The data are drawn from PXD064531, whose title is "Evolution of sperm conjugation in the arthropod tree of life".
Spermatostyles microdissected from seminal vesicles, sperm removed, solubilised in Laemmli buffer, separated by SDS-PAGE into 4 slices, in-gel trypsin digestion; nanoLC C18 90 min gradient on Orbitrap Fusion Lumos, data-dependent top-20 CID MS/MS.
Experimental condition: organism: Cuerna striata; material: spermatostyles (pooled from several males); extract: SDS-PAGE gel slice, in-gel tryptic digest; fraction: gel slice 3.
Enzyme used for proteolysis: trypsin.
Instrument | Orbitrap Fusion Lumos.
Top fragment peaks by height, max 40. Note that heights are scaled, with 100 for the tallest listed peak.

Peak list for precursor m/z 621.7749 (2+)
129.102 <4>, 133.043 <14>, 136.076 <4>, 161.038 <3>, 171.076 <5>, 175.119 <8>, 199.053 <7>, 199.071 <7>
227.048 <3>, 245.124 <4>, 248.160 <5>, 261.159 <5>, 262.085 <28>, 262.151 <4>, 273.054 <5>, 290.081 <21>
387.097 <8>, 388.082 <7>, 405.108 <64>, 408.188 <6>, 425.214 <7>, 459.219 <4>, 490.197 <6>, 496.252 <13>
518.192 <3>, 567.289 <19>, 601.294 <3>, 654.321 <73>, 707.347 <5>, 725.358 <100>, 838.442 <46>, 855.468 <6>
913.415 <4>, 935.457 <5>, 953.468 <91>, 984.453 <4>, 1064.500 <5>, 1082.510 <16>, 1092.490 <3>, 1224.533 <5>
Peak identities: {"a1+": 133.043, "Imm-Y": 136.076, "y1+": 175.119, "y2-NH3+": 245.124, "a2+": 262.085, "y2+": 262.151, "b2+": 290.081, "b3-H2O+": 387.097, "b3+": 405.108, "y3-NH3+": 408.188, "y3+": 425.214, "a4+": 490.197, "y4+": 496.252, "b4+": 518.192, "y5+": 567.289, "y6+": 654.321, "y7-H2O+": 707.347, "y7+": 725.358, "y8+": 838.442, "y9-H2O+": 935.457, "y9+": 953.468, "y10-H2O+": 1064.500, "y10+": 1082.510}
Sequences that fit:
- C[Carbamidomethyl]EDLASAAYSR (0.99)
Mods: carbamidomethylation on C1
Calculated mass: 1241.5347 Da
Explained intensity: 88%
Bond coverage: 10 of 10
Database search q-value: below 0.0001
Protein: Transferrin-like domain-containing protein (g.39936, A0A1B6FGR9)
Protein positions: 20-30
Stretches of unproven order: none